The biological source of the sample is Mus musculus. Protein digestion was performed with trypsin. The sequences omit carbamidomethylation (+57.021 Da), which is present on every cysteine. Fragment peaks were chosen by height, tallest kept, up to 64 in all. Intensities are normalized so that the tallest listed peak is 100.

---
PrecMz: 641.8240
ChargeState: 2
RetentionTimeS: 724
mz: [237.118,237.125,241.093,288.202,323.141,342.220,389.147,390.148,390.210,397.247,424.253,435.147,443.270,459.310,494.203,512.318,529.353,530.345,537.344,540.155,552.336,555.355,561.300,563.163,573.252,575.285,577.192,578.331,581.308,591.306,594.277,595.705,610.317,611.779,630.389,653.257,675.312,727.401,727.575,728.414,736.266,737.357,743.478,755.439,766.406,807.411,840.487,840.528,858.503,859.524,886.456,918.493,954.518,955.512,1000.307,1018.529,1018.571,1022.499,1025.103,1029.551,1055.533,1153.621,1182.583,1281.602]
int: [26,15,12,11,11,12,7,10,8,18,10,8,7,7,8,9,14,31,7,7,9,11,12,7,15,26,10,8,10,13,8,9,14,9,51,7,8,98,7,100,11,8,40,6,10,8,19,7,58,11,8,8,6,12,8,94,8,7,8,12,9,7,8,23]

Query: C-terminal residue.
The residue is arginine (R).

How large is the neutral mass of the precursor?
Subtract 1.00728 from the m/z and multiply the result by 2: 1281.633 Da.

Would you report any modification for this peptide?
None to report.

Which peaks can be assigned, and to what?
288.20	y_2 +IR
529.35	y_4 +QI
630.39	y_5 +T
743.48	y_6 +L
858.50	y_7 +D
1018.53	y_8 +C
591.31	y_9^2 +Y
653.26	b_5
512.32	y_4-NH3
840.49	y_7-H2O
237.13	a_2
389.15	internal-CDL

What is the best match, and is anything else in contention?
TYCDLTQIIR
How sure: near certain, 99%
Competing matches: none close